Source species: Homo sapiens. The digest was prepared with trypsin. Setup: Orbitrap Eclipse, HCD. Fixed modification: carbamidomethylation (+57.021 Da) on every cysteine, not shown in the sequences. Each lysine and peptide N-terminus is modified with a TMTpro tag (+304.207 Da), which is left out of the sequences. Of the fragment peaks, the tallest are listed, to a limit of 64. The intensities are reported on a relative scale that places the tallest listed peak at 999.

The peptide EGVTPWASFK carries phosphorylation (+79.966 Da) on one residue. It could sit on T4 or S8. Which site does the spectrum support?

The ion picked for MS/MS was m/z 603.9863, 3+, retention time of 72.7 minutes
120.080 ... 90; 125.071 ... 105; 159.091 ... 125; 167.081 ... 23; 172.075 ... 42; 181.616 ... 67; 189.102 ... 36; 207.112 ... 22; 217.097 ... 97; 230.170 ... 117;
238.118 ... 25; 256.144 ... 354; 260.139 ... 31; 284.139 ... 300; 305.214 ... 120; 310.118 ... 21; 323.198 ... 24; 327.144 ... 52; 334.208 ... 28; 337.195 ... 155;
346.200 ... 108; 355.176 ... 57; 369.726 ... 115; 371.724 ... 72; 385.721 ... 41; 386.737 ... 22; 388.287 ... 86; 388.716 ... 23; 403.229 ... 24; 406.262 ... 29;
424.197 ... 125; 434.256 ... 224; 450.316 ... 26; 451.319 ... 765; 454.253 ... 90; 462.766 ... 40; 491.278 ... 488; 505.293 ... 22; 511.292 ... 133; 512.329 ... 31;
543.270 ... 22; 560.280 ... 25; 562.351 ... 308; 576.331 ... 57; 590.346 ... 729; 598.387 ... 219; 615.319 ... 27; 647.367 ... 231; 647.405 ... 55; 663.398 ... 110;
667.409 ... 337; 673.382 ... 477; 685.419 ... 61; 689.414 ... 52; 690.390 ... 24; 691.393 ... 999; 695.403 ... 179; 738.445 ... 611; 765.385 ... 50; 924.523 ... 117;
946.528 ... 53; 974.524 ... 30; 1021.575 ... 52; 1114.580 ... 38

Localization to S8 is in line with b(4) at 691.393, y(3) at 765.385 and b(6) at 974.524; localization to T4 is not. It is on S8, making the peptide EGVTPWAS(ph)FK.

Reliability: 99%
Assignments: y(1) 451.319 | y(2) 598.387 | y(3) 765.385 | y(6)^2 560.280 | b(1) 434.256 | b(2) 491.278 | b(3) 590.346 | b(4) 691.393 | b(6) 974.524 | y(3)-H3PO4 667.409 | y(3)-H3PO4^2 334.208 | y(4)-H3PO4 738.445 | y(4)-H3PO4^2 369.726 | y(5)-H3PO4 924.523 | y(5)-H3PO4^2 462.766 | y(6)-H3PO4 1021.575 | y(6)-H3PO4^2 511.292 | b(4)-H2O 673.382 | b(8)-H3PO4 1114.580 | a(1) 406.262 | a(3) 562.351 | a(4) 663.398 | a(6) 946.528 | internal PW-CO 256.144 | internal PW 284.139 | internal PWA 355.176 | imm. F 120.080 | imm. W 159.091 | tag ion 305.214